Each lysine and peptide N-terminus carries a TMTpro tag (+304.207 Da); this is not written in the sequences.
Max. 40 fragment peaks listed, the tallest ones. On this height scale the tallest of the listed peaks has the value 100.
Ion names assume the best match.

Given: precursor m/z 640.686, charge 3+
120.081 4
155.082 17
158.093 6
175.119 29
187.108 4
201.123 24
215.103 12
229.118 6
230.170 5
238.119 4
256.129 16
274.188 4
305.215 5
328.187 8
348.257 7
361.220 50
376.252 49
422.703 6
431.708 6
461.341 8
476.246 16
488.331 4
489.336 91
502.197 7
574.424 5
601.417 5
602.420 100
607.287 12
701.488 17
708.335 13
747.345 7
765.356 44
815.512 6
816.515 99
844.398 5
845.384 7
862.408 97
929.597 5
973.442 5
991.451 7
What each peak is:
| m/z | ion |
|---|---|
| 155.08 | int PG |
| 158.09 | y1-NH3 |
| 175.12 | y1 |
| 187.11 | int SV |
| 201.12 | int DL-CO |
| 215.10 | int VD |
| 229.12 | int DL |
| 238.12 | int PGT-H2O |
| 256.13 | int PGT |
| 274.19 | y2 |
| 305.22 | intact tag |
| 328.19 | int LVD |
| 348.26 | a1 |
| 361.22 | y3 |
| 376.25 | b1 |
| 422.70 | y8-H2O++ |
| 431.71 | y8++ |
| 461.34 | a2 |
| 476.25 | y4 |
| 489.34 | b2 |
| 502.20 | int PGTMD |
| 574.42 | a3 |
| 602.42 | b3 |
| 607.29 | y5 |
| 701.49 | b4 |
| 708.34 | y6 |
| 747.35 | y7-H2O |
| 765.36 | y7 |
| 816.52 | b5 |
| 844.40 | y8-H2O |
| 845.38 | y8-NH3 |
| 862.41 | y8 |
| 929.60 | b6 |
| 973.44 | y9-H2O |
| 991.45 | y9 |
Best candidate: AILVDLEPGTMDSVR (firm, 99%)
Monoisotopic mass: 1919.0359 Da | Share of listed intensity explained: 97% | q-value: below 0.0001 | Precursor neutral mass: 1919.036 Da | Residues whose order the peaks leave open: none

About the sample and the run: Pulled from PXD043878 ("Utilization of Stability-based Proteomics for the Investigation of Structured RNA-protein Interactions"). Species sampled: Homo sapiens. Conditions of this sample: strain: LNCaP; material: nuclear lysate. Enzyme used for proteolysis: trypsin. How were the spectra acquired? On Orbitrap Exploris 480, using HCD.